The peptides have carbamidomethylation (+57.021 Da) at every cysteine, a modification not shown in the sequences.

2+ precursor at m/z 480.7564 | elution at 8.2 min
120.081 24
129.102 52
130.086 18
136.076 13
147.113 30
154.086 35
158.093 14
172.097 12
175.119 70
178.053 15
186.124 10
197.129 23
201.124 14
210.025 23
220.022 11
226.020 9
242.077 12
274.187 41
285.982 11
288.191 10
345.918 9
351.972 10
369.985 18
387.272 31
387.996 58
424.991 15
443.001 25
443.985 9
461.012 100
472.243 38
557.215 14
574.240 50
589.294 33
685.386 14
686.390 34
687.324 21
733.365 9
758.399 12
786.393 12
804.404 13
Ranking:
* RAACDLVR	99%
Theoretical neutral mass: 959.4971 Da; Intensity explained: 33%; Bond coverage: 5 of 7; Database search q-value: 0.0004; Species: Homo sapiens; Observed mass: 959.498 Da; Residues whose order the peaks leave open: A3-D5
Fragment assignments: y1+ at 175.119, y2+ at 274.187, y3+ at 387.272, y6+ at 733.365, y7+ at 804.404, b5+ at 574.240, b6+ at 687.324, b7+ at 786.393, y1-NH3+ at 158.093, b5-NH3+ at 557.215, a7+ at 758.399, parent-NH3++ at 472.243

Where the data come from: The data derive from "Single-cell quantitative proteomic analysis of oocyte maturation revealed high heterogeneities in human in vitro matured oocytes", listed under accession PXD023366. The origin of the sample is Homo sapiens. Sample conditions: material: oocyte (single cell); time: metaphase II; treatment: in vivo maturation. Proteolysis: trypsin. Instrument and fragmentation method: Q Exactive HF, HCD.